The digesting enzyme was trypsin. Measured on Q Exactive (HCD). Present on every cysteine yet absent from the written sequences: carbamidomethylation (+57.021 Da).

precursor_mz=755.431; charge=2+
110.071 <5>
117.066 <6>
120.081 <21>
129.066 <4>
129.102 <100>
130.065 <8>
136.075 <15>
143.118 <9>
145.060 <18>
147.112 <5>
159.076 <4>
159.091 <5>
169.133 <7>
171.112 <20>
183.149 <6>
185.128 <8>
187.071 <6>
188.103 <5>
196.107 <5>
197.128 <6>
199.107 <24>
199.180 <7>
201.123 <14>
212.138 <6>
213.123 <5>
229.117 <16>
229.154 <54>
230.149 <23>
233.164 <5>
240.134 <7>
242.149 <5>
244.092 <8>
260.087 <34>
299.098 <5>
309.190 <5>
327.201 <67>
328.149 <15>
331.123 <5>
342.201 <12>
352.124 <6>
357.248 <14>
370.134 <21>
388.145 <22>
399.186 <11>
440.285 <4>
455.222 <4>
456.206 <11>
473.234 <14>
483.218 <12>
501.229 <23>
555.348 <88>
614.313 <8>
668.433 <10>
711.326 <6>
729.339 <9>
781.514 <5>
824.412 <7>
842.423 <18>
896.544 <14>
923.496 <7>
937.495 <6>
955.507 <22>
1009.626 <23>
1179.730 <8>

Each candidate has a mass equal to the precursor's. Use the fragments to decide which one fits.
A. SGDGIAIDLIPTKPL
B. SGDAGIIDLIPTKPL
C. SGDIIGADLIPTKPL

B, sequence SGDAGIIDLIPTKPL. b and y ions with a match: 14 for A, 17 for B and 12 for C.

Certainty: 0.99
Peak identities:
- a2, 117.07
- AG internal, 129.07
- GI-CO internal, 143.12
- b2, 145.06
- DA-CO internal, 159.08
- GI internal, 171.11
- DA internal, 187.07
- PT internal, 199.11
- ID-CO internal, 201.12
- TK-H2O internal, 212.14
- ID internal, 229.12
- y2, 229.15
- TK internal, 230.15
- AGI internal, 242.15
- GDA internal, 244.09
- b3, 260.09
- PTK-H2O internal, 309.19
- PTK internal, 327.20
- b4, 331.12
- IID internal, 342.20
- y3, 357.25
- b5-H2O, 370.13
- b5, 388.15
- y4-H2O, 440.29
- a6, 473.23
- b6-H2O, 483.22
- b6, 501.23
- y5, 555.35
- b7, 614.31
- y6, 668.43
- b8-H2O, 711.33
- b8, 729.34
- y7, 781.51
- b9-H2O, 824.41
- b9, 842.42
- y8, 896.54
- b10-H2O, 937.50
- b10, 955.51
- y9, 1009.63
- y11, 1179.73